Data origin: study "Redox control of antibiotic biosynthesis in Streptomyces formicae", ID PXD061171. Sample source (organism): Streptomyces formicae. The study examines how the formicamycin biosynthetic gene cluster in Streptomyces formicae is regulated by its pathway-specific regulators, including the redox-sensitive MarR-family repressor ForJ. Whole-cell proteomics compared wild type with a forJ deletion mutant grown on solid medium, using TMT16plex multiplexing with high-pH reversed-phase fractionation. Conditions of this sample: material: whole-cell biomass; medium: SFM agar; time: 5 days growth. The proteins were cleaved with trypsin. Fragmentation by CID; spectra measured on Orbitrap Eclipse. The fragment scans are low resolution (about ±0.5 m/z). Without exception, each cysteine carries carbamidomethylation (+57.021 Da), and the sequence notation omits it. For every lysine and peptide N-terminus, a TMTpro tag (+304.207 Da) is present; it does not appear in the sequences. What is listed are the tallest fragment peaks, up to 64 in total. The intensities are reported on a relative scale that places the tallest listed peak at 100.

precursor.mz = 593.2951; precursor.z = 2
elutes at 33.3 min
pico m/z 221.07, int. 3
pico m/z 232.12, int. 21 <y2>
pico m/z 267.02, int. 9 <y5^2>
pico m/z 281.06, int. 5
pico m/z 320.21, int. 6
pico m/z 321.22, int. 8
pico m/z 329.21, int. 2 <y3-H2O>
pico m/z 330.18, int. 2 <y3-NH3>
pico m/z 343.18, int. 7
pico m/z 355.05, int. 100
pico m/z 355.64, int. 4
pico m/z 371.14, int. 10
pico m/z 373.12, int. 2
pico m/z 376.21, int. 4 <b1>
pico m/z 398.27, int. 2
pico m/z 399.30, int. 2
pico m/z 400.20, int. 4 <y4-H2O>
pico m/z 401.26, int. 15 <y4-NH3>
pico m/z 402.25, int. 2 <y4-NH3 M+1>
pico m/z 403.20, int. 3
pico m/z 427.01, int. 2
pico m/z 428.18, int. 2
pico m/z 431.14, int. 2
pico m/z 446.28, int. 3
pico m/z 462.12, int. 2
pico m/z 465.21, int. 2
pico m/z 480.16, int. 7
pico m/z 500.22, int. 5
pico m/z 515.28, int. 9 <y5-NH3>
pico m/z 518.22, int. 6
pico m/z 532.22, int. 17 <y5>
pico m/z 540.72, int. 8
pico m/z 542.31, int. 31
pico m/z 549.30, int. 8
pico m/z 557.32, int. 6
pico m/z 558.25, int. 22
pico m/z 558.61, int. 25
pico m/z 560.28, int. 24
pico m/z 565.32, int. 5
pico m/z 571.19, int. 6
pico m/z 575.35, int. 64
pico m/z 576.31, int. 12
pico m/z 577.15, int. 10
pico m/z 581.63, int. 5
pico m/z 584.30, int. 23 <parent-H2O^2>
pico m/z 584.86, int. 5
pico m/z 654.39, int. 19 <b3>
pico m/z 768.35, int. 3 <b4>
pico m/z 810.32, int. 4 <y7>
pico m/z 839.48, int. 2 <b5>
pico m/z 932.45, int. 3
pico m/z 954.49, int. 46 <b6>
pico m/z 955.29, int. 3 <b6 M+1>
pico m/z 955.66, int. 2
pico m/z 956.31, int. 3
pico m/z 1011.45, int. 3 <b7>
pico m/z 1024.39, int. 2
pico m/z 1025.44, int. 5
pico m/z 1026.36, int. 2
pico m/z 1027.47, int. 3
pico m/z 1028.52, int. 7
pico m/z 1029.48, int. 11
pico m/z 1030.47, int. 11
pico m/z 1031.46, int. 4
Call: AYDNADGR, almost certain
Monoisotopic mass: 1184.5747 Da; Error: +0.8 ppm; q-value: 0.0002; Protein match: phosphoserine phosphatase (KY5_1404c, A0A291Q491); Organism: Streptomyces formicae; Neutral mass: 1184.576 Da